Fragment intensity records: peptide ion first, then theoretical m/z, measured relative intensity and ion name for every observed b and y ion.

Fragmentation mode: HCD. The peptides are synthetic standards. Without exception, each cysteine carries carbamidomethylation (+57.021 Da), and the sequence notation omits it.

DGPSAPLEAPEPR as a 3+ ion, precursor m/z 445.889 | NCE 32
173.056 : 2 <b2>
175.119 : 17 <y1>
249.637 : 56 <y4++>
270.108 : 3 <b3>
272.172 : 83 <y2>
285.156 : 6 <y5++>
401.214 : 11 <y3>
428.178 : 26 <b5>
498.267 : 100 <y4>
525.230 : 6 <b6>
569.304 : 24 <y5>
638.314 : 15 <b7>
698.347 : 15 <y6>
767.357 : 16 <b8>
811.431 : 2 <y7>
838.394 : 2 <b9>

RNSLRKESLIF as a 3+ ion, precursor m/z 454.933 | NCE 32
166.086 : 55 <y1>
279.170 : 5 <y2>
314.188 : 2 <b5++>
358.183 : 2 <b3>
378.235 : 5 <b6++>
442.757 : 12 <b7++>
471.267 : 3 <b4>
486.273 : 30 <b8++>
542.815 : 100 <b9++>
599.357 : 35 <b10++>

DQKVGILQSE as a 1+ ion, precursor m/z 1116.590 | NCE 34
148.060 : 5 <y1>
235.092 : 3 <y2>
244.093 : 60 <b2>
363.151 : 18 <y3>
372.188 : 42 <b3>
471.256 : 100 <b4>
476.235 : 10 <y4>
528.278 : 60 <b5>
589.319 : 2 <y5>
641.362 : 63 <b6>
646.341 : 5 <y6>
745.409 : 12 <y7>
754.446 : 31 <b7>
873.504 : 21 <y8>
882.504 : 17 <b8>
969.536 : 6 <b9>
1001.563 : 14 <y9>